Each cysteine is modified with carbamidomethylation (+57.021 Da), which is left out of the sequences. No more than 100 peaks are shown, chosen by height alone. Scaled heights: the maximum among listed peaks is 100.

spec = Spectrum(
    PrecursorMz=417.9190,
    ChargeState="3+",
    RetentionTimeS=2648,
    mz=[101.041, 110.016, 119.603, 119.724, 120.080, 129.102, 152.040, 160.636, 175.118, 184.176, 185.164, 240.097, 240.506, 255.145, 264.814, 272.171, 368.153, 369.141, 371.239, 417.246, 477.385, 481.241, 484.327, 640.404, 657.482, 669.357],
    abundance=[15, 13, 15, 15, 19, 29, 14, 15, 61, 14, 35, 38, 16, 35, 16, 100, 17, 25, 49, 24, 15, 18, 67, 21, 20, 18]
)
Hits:
1) QQEILGVLVPR (confidence 99%)
Modified residues: none | Explained intensity: 62% | Cleavages seen: 6 of 10 | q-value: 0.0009 | Protein's organism: Homo sapiens | Residues the ladder does not order: Q1-L5
Annotated peaks: 175.118 y1, 240.097 b2-NH3, 255.145 y2-NH3, 272.171 y2, 368.153 b3-H2O, 369.141 b3-NH3, 371.239 y3, 481.241 b4-H2O, 484.327 y4, 640.404 y6, 669.357 b6

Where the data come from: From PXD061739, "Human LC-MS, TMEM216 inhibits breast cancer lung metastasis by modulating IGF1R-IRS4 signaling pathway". organism=Homo sapiens. Sample conditions: strain: 293FT; material: cells; genotype: Flag-TMEM216 expression; treatment: Flag pull-down, bait TMEM216; extract: anti-Flag affinity eluate, SDS-PAGE gel band. enzyme=trypsin. Run on Q Exactive, fragmented with HCD.